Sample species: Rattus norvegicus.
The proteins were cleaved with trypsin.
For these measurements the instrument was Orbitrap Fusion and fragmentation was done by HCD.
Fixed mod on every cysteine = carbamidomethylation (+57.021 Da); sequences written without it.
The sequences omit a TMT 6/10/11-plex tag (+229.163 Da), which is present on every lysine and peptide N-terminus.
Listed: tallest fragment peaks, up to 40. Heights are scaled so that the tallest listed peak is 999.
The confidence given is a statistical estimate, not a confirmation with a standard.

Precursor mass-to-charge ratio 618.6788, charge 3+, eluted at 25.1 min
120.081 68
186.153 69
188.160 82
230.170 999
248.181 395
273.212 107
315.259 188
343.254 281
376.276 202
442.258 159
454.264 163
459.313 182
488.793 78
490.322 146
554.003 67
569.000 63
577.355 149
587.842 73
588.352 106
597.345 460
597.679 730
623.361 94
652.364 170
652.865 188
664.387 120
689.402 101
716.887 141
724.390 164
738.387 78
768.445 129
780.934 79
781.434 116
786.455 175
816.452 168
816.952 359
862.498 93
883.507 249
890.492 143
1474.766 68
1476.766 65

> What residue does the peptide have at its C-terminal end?
The residue is lysine (K).

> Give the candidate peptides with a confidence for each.
- LFSSSRPPTEM(ox)K - 0.99

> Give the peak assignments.
120.08 = imm(F), 230.17 = whole tag, 315.26 = a1, 343.25 = b1, 376.28 = y1, 454.26 = b6^2+, 459.31 = y2-CH4SO, 490.32 = b2, 577.36 = b3, 588.35 = y3-CH4SO, 597.35 = p-CH4SO^3+, 597.68 = p-CH4SO^3+ M+1, 664.39 = b4, 689.40 = y4-CH4SO, 786.46 = y5-CH4SO, 883.51 = y6-CH4SO, 890.49 = b6-NH3

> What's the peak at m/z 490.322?
m/z 490.322 is labelled b2, which refers to the first 2 residues (LF), charge 1+.